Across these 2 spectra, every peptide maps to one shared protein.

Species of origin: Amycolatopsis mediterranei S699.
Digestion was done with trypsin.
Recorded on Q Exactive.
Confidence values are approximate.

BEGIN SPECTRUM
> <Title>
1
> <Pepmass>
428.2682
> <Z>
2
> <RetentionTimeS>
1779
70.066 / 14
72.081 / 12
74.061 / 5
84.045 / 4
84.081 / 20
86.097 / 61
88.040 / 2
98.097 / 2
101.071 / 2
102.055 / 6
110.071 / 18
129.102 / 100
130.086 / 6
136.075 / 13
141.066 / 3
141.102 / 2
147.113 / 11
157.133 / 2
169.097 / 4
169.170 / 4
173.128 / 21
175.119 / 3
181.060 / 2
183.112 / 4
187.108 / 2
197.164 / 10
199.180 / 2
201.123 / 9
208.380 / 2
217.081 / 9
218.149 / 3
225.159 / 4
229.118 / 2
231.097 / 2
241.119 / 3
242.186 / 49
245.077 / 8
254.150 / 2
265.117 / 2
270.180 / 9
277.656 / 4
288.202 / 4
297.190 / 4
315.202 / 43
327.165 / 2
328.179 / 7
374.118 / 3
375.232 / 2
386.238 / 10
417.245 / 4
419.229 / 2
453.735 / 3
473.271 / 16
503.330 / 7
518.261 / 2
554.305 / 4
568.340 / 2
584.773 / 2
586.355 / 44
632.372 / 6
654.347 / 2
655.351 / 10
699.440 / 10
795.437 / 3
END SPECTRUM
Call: [+57.0215]-VIISAPAK (prob. 90%)
Marked peaks:
70.066 → imm P
72.081 → imm V
84.081 → imm K-NH3
86.097 → imm L/I
129.102 → a1
130.086 → y1-NH3
141.102 → internal-AP-CO
147.113 → y1
169.097 → internal-AP
201.123 → y2-NH3
218.149 → y2
242.186 → a2
270.180 → b2
297.190 → y3-H2O
315.202 → y3
327.165 → internal-SAPA
386.238 → y4
473.271 → y5
568.340 → y6-H2O
586.355 → y6
699.440 → y7

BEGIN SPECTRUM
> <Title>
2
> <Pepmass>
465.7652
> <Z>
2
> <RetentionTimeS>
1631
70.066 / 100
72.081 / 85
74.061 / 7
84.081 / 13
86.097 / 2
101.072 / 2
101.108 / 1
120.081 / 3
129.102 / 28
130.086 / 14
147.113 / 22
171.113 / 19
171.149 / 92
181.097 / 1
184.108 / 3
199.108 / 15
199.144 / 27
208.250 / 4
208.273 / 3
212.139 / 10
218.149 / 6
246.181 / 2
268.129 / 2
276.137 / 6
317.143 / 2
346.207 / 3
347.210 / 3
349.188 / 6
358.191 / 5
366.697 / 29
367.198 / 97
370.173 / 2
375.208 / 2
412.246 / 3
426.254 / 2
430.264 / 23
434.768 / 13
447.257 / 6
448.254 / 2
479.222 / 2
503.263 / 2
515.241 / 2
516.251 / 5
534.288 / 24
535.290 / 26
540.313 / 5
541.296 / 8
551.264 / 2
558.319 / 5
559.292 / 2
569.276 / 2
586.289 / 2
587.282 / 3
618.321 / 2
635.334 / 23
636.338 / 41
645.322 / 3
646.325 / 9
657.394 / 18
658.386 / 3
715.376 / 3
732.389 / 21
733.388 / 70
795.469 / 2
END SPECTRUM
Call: VVPTSTGAAK (prob. 99%)
Marked peaks:
70.066 → imm P
72.081 → imm V
74.061 → imm T
84.081 → imm K-NH3
101.108 → imm K
129.102 → y1-H2O
130.086 → y1-NH3
147.113 → y1
171.113 → internal-PT-CO
171.149 → a2
181.097 → internal-PT-H2O
199.108 → internal-PT
199.144 → b2
218.149 → y2
317.143 → internal-STGA
346.207 → y4
366.697 → y8 2+
447.257 → y5
515.241 → internal-PTSTGA
534.288 → y6
635.334 → y7
732.389 → y8

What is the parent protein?
Glyceraldehyde-3-phosphate dehydrogenase (RAM_14220, A0A9R0NVE4).

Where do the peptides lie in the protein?
VIISAPAK (118-125), VVPTSTGAAK (205-214).

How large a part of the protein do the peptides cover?
covered=18; length=334 residues; coverage=5%